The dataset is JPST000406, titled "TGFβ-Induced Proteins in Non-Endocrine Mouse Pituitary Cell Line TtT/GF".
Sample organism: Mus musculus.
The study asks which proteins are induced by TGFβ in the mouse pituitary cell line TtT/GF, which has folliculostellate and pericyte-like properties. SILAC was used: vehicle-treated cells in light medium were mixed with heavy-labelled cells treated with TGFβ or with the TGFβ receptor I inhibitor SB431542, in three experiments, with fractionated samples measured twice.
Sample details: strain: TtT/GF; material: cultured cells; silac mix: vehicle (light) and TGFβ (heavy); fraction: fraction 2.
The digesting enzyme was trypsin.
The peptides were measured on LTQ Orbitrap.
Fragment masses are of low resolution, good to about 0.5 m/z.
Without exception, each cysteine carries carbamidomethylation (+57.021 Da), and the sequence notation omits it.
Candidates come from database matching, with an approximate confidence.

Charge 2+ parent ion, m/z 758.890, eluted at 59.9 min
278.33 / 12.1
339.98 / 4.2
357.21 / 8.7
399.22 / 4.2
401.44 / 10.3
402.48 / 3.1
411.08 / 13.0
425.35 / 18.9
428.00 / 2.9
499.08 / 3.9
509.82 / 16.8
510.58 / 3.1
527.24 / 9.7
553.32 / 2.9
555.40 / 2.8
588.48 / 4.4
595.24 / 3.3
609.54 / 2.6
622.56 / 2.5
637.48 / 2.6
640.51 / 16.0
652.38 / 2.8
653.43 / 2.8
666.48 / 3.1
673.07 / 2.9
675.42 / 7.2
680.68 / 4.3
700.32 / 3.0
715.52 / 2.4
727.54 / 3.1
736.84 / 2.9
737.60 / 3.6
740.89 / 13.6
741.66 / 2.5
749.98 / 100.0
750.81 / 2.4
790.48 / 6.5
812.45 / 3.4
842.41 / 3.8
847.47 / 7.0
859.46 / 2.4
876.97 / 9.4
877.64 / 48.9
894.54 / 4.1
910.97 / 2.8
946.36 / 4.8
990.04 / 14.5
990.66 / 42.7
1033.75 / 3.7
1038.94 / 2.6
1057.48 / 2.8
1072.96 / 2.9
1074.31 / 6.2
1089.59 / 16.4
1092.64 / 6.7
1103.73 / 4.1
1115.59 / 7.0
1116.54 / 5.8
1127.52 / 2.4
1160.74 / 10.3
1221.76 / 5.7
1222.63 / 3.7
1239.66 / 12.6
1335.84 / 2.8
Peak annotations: 278.33 y2; 425.35 y3; 588.48 y4; 675.42 y5; 790.48 y6; 877.64 y7; 990.66 y8; 1089.59 y9; 1160.74 y10; 637.48 y11++; 357.21 b3; 527.24 b5; 640.51 b6; 727.54 b7; 842.41 b8; 1092.64 b10; 1239.66 b11; 859.46 y7-H2O; 411.08 b4-NH3; 622.56 b6-H2O; 1221.76 b11-H2O; 749.98 p-H2O++
Suggested sequence: QDIAVISDSYFPR[Label:13C(6)] (confidence 99%)
Modified residues: a heavy SILAC label on R13
Chemical formula: C62[13C]6H103N17O22
Theoretical neutral mass: 1515.7665 Da
Share of listed intensity explained: 64%
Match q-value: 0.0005
Protein match: Laminin subunit gamma-1 (Lamc1, P02468)
Organism: Mus musculus
Observed mass: 1515.765 Da
Order not fixed by the main ion series: Q1-D2, P12-R13